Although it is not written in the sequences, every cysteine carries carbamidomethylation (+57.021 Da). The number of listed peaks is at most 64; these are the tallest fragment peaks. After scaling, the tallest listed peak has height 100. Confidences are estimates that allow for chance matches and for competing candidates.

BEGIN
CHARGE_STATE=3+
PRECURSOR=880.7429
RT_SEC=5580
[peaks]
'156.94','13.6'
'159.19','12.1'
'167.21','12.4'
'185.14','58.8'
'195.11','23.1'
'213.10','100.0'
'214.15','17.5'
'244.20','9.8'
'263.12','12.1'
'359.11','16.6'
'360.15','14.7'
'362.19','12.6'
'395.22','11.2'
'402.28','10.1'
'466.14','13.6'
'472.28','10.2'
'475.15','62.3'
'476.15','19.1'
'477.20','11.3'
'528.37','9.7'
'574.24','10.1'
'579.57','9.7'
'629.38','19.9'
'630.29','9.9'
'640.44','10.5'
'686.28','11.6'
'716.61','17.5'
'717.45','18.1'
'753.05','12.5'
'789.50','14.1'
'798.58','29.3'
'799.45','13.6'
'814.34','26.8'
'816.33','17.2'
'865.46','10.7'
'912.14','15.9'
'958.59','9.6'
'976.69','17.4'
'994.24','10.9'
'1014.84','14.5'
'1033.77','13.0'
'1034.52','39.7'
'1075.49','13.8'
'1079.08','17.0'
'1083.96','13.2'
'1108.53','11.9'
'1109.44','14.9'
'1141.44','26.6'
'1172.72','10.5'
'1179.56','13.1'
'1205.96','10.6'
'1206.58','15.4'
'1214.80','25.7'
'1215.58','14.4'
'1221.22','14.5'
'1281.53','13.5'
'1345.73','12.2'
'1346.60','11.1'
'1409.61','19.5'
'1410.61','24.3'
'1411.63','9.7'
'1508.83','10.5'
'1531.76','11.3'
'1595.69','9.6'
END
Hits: {"(ac)-VAFDVDENLSVETANEHVYATM(ox)K": "85%"}
Molecular formula: C114H174N28O42S
Theoretical neutral mass: 2639.2061 Da
Precursor error: +0.3 ppm
Bonds covered: 14 of 22
Protein match: Apolipoprotein Bb, tandem duplicate 1 isoform X1 (apobb.1, A0A8M2B7H0)
Observed mass: 2639.207 Da
Order taken from the database: V1-A2, N8-L9, S10-V11, E12-T13, N15-E16, H17-V18, T21-K23
Explained peaks:
* 395.22 = y3 +TM(ox)K
* 466.14 = y4 +A
* 629.38 = y5 +Y
* 865.46 = y7 +HV
* 1108.53 = y9 +NE
* 1179.56 = y10 +A
* 1409.61 = y12 +ET
* 1595.69 = y14 +SV
* 798.58 = y14++
* 912.14 = y16++ +NL
* 976.69 = y17++ +E
* 1083.96 = y19++ +VD
* 1141.44 = y20++ +D
* 1214.80 = y21++ +F
* 213.10 = b2 +(ac)-VA
* 475.15 = b4 +FD
* 574.24 = b5 +V
* 789.50 = y14-H2O++
* 195.11 = b2-H2O
* 1079.08 = b19-H2O++
* 185.14 = a2
* 476.15 = b4 M+1
* 630.29 = y5 M+1

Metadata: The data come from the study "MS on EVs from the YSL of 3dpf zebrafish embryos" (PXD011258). This one is from Danio rerio. Conditions of this sample: material: extracellular vesicles. The proteins were cleaved with trypsin. Mass spectrometer LTQ Orbitrap, fragmentation HCD. Fragments were measured at unit resolution, so match them within 0.5 m/z.